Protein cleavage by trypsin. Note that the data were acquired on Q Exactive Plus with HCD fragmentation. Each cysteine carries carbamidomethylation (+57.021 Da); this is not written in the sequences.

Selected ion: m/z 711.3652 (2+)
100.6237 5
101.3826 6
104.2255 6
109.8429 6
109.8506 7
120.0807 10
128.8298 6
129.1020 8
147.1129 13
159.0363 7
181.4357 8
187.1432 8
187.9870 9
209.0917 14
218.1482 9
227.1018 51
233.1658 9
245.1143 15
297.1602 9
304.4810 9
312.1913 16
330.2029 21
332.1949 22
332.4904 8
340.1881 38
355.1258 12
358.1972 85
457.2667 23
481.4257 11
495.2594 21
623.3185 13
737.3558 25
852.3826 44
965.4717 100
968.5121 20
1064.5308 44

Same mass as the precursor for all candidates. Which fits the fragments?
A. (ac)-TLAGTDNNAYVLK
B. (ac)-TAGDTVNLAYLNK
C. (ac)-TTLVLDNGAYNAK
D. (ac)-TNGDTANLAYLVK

(C)
In terms of matched b and y ions, the counts are 1 for A, 1 for B, 12 for C and 1 for D.

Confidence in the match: confident
Annotation:
- 129.1020: y1-H2O+
- 147.1129: y1+
- 218.1482: y2+
- 227.1018: b2-H2O+
- 245.1143: b2+
- 330.2029: a3+
- 332.1949: y3+
- 340.1881: b3-H2O+
- 358.1972: b3+
- 457.2667: b4+
- 495.2594: y4+
- 623.3185: y6+
- 737.3558: y7+
- 852.3826: y8+
- 965.4717: y9+
- 1064.5308: y10+